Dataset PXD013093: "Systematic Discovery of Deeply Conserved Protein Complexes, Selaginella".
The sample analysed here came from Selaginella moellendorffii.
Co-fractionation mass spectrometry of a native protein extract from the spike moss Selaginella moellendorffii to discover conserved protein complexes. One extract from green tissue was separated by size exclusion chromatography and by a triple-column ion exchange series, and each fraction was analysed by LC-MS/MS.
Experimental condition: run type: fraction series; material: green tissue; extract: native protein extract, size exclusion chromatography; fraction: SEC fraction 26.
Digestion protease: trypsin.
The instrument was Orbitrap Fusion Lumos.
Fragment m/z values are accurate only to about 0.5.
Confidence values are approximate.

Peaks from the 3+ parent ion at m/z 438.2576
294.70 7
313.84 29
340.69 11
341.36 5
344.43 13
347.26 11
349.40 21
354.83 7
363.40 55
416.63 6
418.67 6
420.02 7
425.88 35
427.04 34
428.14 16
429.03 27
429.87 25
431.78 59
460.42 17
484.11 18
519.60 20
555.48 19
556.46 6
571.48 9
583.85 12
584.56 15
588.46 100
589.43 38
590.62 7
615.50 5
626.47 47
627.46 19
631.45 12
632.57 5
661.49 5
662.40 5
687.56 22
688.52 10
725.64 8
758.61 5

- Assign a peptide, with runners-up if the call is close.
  {"KGAALNAVQIAEK": "99%"}

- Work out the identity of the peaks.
  294.70 y5^2 | 313.84 b7^2 | 344.43 y6^2 | 347.26 y3 | 363.40 b8^2 | 460.42 y4 | 484.11 b10^2 | 519.60 b11^2 | 555.48 b6 | 556.46 b6 iso1 | 583.85 b12^2 or y12-18^2 | 588.46 y5 | 589.43 y5 iso1 | 626.47 b7 | 627.46 b7 iso1 | 687.56 y6 | 688.52 y6 iso1 | 725.64 b8 | 758.61 y7

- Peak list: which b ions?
  b6, b7, b8, b10 and b11.

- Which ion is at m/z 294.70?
  m/z 294.70 is assigned as y5^2, that is, the last 5 residues (QIAEK), charge 2+.

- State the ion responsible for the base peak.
  m/z 588.46 represents y5, namely the last 5 residues (QIAEK), charge 1+.